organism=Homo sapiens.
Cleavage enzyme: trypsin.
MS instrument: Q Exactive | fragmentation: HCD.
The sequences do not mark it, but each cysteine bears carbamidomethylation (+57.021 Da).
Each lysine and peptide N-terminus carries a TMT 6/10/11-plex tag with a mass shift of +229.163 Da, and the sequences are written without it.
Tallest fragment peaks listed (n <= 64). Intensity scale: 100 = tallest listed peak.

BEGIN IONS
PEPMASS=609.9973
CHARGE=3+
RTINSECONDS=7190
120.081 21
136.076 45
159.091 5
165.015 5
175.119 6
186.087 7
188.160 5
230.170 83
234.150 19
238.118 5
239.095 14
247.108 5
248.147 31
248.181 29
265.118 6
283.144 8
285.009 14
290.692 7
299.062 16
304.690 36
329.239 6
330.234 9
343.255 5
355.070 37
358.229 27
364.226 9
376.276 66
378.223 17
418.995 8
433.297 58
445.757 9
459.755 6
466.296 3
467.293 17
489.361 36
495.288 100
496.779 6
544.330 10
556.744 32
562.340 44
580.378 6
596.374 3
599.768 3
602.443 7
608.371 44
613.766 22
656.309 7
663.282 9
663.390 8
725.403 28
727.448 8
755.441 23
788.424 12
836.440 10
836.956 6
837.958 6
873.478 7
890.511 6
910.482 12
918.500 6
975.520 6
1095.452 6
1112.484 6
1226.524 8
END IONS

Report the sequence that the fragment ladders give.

At charge 3+, a precursor m/z of 609.9973 gives a neutral mass of 1826.970 Da.

y-ion series, C-terminus onward, starting at 19.018 (water plus a proton):
y1 376.276: +357.258 = K(+229.16)
y2 433.297: +57.021 = G
y3 562.340: +129.043 = E
y4 725.403: +163.063 = Y
y6 910.482: +185.079 = possibly A + N, or G + Q (order not shown)
Going from the last y ion to the whole peptide (MH+): 917.50 = a stretch of undetermined residues

Here is the b series, read from the N-terminus and starting from a proton (1.007):
b1 358.229: +357.222 = Q with the terminal +229.16
b2 495.288: +137.059 = H
b3 608.371: +113.083 = L/I
b4 755.441: +147.070 = F
b5 918.500: +163.059 = Y
b6 975.520: +57.020 = G

From b 975.520, y 725.403 and the neutral mass: 128.06 = Q

The assignment is QHLFYGQYEGK, and calculation gives its mass as 1826.972 Da. The masses do not tell L from I, so that choice is not read from the ladders.

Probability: 0.99
Assignments:
imm F 120.08
imm Y 136.08
internal-GQ 186.09
intact tag 230.17
b2++ 248.15
b3++ 304.69
a1 330.23
b1 358.23
y1 376.28
b4++ 378.22
y2 433.30
b5++ 459.76
a2 467.29
b2 495.29
y3-H2O 544.33
y3 562.34
a3 580.38
b3 608.37
y4 725.40
a4 727.45
b4 755.44
y5-NH3 836.44
a5 890.51
y6 910.48
b5 918.50
b6 975.52